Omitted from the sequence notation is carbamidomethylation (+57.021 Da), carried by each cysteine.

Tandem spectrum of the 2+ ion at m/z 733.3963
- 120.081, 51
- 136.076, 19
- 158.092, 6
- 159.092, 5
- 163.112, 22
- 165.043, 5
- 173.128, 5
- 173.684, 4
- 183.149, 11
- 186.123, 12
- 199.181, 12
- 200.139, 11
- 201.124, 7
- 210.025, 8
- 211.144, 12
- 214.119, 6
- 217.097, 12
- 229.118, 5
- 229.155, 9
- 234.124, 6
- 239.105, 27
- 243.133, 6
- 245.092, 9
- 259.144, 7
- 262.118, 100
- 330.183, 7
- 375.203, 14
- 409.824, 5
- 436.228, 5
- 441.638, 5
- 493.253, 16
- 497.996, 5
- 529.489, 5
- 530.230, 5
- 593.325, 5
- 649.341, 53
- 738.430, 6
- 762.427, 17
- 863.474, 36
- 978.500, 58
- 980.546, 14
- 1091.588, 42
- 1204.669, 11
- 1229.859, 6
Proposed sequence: FNIIDTLGVGGFGR, probability 99%
PTMs: none | Molecular formula: C67H104N18O19 | Monoisotopic mass: 1464.7725 Da | Precursor mass error: +3.8 ppm | Bonds covered: 8 of 13 | Source protein: cGMP-dependent protein kinase 1 (PRKG1, Q13976) | Protein's organism: Homo sapiens | Precursor neutral mass: 1464.778 Da | Order taken from the database: F1-N2, G8-V9, G11-R14
Explained peaks:
- 120.081, 51 imm(F)
- 136.076, 19 unknown
- 158.092, 6 y1-NH3
- 159.092, 5 unknown
- 163.112, 22 unknown
- 165.043, 5 unknown
- 173.128, 5 unknown
- 173.684, 4 unknown
- 183.149, 11 unknown
- 186.123, 12 unknown
- 199.181, 12 unknown
- 200.139, 11 unknown
- 201.124, 7 int. ID-CO
- 210.025, 8 unknown
- 211.144, 12 unknown
- 214.119, 6 int. GVG
- 217.097, 12 unknown
- 229.118, 5 int. ID
- 229.155, 9 unknown
- 234.124, 6 a2
- 239.105, 27 unknown
- 243.133, 6 unknown
- 245.092, 9 b2-NH3
- 259.144, 7 unknown
- 262.118, 100 b2
- 330.183, 7 unknown
- 375.203, 14 b3
- 409.824, 5 unknown
- 436.228, 5 y4
- 441.638, 5 unknown
- 493.253, 16 y5
- 497.996, 5 unknown
- 529.489, 5 unknown
- 530.230, 5 unknown
- 593.325, 5 unknown
- 649.341, 53 y7
- 738.430, 6 unknown
- 762.427, 17 y8
- 863.474, 36 y9
- 978.500, 58 y10
- 980.546, 14 unknown
- 1091.588, 42 y11
- 1204.669, 11 y12
- 1229.859, 6 unknown

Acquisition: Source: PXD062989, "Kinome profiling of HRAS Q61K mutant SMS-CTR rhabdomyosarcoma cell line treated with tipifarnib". The sample was sourced from Homo sapiens. Conditions of this sample: strain: SMS-CTR; material: rhabdomyosarcoma cell line; genotype: HRAS Q61K mutant; extract: multiplexed kinase inhibitor bead enrichment. Proteins were subjected to digestion with trypsin. Measured on Q Exactive HF (HCD).